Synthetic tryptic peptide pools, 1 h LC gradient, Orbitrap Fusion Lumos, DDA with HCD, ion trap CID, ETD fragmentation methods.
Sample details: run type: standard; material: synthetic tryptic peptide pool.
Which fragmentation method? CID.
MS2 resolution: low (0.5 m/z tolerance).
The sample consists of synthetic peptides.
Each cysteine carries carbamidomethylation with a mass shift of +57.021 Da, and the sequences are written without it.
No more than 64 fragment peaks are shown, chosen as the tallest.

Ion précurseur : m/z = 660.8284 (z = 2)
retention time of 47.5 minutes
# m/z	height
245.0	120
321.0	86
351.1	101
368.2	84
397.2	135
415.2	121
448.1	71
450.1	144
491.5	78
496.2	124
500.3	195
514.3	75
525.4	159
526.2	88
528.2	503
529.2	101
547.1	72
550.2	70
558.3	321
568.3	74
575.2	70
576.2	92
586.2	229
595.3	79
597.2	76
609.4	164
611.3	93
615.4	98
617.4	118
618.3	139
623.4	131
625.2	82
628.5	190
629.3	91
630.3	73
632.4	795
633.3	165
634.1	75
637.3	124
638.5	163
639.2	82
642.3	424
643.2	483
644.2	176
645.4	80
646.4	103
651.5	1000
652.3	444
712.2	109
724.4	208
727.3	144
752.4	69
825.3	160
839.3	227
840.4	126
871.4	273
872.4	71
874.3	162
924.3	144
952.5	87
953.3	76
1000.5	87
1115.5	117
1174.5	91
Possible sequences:
  (+42.01)-YDEFDLVLHK [85%]
Mods: acetylation on the N-terminus
Monoisotopic mass: 1319.6398 Da
Mass error: +1.9 ppm
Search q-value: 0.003
Precursor neutral mass: 1319.642 Da
Ion assignments: p-H2O^2 651.5, y9^2 558.3, y7 871.4, y6 724.4, y5 609.4, b6 825.3, b7 924.3, b3 450.1, y3 397.2, y4 496.2, y9 1115.5, b5 712.2, b9 1174.5, y8 1000.5, b2 321.0, b4 597.2, y7 M+1 872.4